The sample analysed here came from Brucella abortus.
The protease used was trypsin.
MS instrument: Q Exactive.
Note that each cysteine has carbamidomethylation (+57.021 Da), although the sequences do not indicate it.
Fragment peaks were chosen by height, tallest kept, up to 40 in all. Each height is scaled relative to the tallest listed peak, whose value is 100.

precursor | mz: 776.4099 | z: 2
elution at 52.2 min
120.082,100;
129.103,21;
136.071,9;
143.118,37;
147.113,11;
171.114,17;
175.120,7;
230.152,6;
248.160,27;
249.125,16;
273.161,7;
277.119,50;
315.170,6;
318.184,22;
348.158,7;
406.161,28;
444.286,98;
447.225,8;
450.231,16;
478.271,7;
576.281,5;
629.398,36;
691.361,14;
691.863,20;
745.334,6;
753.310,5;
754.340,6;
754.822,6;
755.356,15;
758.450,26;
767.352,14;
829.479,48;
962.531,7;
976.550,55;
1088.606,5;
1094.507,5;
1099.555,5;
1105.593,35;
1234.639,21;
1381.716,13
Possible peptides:
1) GIFEEFAEGKPVTK, confident, 99%
Mods: none | Theoretical neutral mass: 1550.7981 Da | Mass error: +4.6 ppm | Share of listed intensity explained: 85% | Organism: Brucella abortus | Measured neutral mass: 1550.805 Da | Order not fixed by the main ion series: G1-I2, G9-K10, P11-V12
Explained peaks: Imm-F 120.082; y4 444.286; y9 976.550; internal FE 277.119; y8 829.479; a2 143.118; y6 629.398; y10 1105.593; internal FEE 406.161; y2 248.160; y7 758.450; b3 318.184; y1-H2O 129.103; y11 1234.639; y12(2+) isotope 691.863; b2 171.114; internal FE-CO 249.125; y12(2+) 691.361; y12 1381.716; y1 147.113; b4 447.225; internal EFA 348.158; internal EGK 315.170; y2-H2O 230.152